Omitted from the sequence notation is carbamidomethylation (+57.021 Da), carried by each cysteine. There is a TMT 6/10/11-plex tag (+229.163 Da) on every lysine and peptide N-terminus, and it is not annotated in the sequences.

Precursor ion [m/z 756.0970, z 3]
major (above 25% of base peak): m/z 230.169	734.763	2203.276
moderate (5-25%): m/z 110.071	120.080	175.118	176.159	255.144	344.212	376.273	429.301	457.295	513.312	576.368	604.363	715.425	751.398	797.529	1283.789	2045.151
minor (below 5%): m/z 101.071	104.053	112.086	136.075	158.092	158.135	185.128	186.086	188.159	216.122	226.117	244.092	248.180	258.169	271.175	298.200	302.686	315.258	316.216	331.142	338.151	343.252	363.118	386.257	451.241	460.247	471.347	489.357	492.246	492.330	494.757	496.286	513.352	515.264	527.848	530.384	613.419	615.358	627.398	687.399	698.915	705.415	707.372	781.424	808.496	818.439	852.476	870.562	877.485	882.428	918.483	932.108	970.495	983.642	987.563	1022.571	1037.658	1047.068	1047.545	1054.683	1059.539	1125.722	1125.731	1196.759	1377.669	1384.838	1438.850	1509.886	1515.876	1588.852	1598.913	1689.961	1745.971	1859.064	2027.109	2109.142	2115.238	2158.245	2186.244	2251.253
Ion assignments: 175.12: y1 +R | 513.31: y4 +PQL | 870.56: y5 +K | 983.64: y6 +L | 492.33: y6++ | 1054.68: y7 +A | 527.85: y7++ | 1125.73: y8 +A | 1196.76: y9 +A | 1283.79: y10 +S | 1384.84: y11 +T | 1515.88: y12 +M | 344.21: b1 +N | 457.30: b2 +I | 604.36: b3 +F | 751.40: b4 +M[Oxidation] | 882.43: b5 +M | 877.49: b12++ | 158.09: y1-NH3 | 271.18: y2-NH3 | 496.29: y4-NH3 | 1037.66: y7-NH3 | 1598.91: y13-CH4SO | 1745.97: y14-CH4SO | 1859.06: y15-CH4SO | 687.40: b4-CH4SO | 818.44: b5-CH4SO | 1689.96: b12-CH4SO | 316.22: a1 | 429.30: a2 | 576.37: a3 | 734.76: precursor-CH4SO+++ | 613.42: internal AALK | 101.07: imm. Q | 104.05: imm. M | 112.09: imm. R-NH3 | 120.08: imm. F | 230.17: intact tag
Possible identities: {"NIFM[Oxidation]MTSAAALKPQLR": "very strong"}
Elemental formula: C95[13C]8H174N24[15N]2O26S2; Calculated mass: 2265.2743 Da; Explained intensity: 49%; Bonds covered: 13 of 15; Precursor neutral mass: 2265.269 Da; Residues the ladder does not order: P13-L15

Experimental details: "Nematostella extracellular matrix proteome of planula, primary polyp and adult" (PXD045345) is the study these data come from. Source organism: Nematostella vectensis. The sample: material: decellularized mesoglea (extracellular matrix). Digestion: trypsin. The mass spectrometer used for acquisition was Q Exactive.